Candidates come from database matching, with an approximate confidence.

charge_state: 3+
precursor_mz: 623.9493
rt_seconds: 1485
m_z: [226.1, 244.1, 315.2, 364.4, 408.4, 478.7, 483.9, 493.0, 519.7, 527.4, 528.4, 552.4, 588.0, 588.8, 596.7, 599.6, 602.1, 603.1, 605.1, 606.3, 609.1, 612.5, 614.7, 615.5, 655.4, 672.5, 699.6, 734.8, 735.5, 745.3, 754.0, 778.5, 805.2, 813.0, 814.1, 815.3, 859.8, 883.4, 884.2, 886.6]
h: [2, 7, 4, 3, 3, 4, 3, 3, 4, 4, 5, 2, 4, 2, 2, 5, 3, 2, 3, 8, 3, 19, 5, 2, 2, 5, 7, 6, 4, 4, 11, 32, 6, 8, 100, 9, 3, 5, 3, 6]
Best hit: NEASATHC[Carbamidomethyl]IAC[Carbamidomethyl]QYPNK[Label:13C(6)], probability 0.99
Mods: carbamidomethylation on C8, carbamidomethylation on C11 and a heavy SILAC label on K16
Formula: C70[13C]6H118N24O27S2
Share of listed intensity explained: 59%
Source protein: E3 SUMO-protein ligase RanBP2 (Ranbp2, Q9ERU9)
Taxon: Mus musculus
Neutral mass: 1868.826 Da
Assignments:
364.4,y3
527.4,y4
655.4,y5
886.6,y7
778.5,y13^2+
814.1,y14^2+
244.1,b2
315.2,b3
493.0,b9^2+
528.4,b10^2+
672.5,b12^2+
754.0,b13^2+
226.1,b2-H2O

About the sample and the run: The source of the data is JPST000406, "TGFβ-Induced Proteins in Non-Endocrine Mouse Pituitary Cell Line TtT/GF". Organism(s): Mus musculus. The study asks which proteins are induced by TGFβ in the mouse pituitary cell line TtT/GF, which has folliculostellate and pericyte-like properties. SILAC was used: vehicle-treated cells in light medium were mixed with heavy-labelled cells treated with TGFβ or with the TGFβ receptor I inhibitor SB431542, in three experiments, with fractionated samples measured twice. Experimental condition: strain: TtT/GF; material: cultured cells; silac mix: vehicle (light) and TGFβ (heavy); fraction: fraction 14. Proteolysis: trypsin. Measurements were performed with LTQ Orbitrap as the instrument. Fragment m/z values are accurate only to about 0.5.